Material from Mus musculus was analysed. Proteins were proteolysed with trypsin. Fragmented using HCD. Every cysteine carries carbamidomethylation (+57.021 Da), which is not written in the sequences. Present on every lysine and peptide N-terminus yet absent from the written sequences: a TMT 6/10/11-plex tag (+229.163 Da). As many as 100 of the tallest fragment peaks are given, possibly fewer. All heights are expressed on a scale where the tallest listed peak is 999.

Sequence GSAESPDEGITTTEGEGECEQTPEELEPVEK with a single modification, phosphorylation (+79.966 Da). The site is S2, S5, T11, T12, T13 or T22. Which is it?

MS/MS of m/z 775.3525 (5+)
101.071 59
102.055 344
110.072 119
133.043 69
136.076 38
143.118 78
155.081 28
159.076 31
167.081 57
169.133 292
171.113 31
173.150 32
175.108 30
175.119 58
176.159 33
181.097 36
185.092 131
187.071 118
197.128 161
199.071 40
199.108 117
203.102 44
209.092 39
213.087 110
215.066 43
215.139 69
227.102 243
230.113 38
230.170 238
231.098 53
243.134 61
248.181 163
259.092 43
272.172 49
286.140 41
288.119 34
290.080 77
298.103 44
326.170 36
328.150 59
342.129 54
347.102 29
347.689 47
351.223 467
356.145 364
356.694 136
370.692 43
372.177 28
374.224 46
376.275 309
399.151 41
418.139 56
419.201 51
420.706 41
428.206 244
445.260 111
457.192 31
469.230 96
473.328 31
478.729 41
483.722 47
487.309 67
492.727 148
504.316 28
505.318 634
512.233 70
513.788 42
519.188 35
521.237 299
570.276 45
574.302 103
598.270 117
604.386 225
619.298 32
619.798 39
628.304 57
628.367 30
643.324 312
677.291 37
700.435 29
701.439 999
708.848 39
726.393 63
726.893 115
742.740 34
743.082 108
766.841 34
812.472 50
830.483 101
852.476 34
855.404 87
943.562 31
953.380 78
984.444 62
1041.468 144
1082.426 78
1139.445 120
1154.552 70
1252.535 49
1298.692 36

There is a fit between b2 at 374.224, b3 at 445.260 and b4 at 574.302 and S5, and none between b2 at 374.224, b3 at 445.260 and b4 at 574.302 and S2. b7 at 953.380, b8 at 1082.426 and b9 at 1139.445 can be matched with the modification on S5, but not with it on T11. Judged by b7 at 953.380, b8 at 1082.426 and b9 at 1139.445, the fit is to S5 and not to T12. S5 bears the modification, and the peptide is GSAES(+79.97)PDEGITTTEGEGECEQTPEELEPVEK.

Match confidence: firm
Annotation:
mz,ion
701.439,y4
505.318,y2
351.223,y4^2
356.145,internal PEE
102.055,immonium E
643.324,b5-H3PO4
376.275,y1
169.133,internal PV-CO
227.102,internal PE
230.170,whole tag
604.386,y3
197.128,internal PV
1041.468,b9-H3PO4
185.092,internal PD-CO
1139.445,b9
187.071,internal EG
199.108,internal TP
598.270,internal PEELE
445.260,b3
213.087,internal PD
574.302,b4
830.483,y5
469.230,internal PEEL
855.404,b7-H3PO4
953.380,b7
1082.426,b8
143.118,internal GI-CO
290.080,internal EC
512.233,internal PDEGI
1154.552,b10-H3PO4
215.139,internal IT
133.043,immonium C(cam)
487.309,y2-H2O
984.444,b8-H3PO4
243.134,internal EL
328.150,internal TPE
101.071,immonium Q
418.139,internal CEQ
342.129,internal PDE
231.098,internal TE
812.472,y5-H2O
1252.535,b10
374.224,b2
203.102,internal TT
259.092,internal EE
399.151,internal PDEG
209.092,internal PE-H2O
230.113,internal QT
326.170,internal EPV
1298.692,y9
181.097,internal TP-H2O
519.188,internal CEQT
288.119,internal SAE
171.113,internal GI
943.562,y6
159.076,internal SA
457.192,internal TPEE
175.108,internal TT-CO
347.102,internal GEC
372.177,internal EEL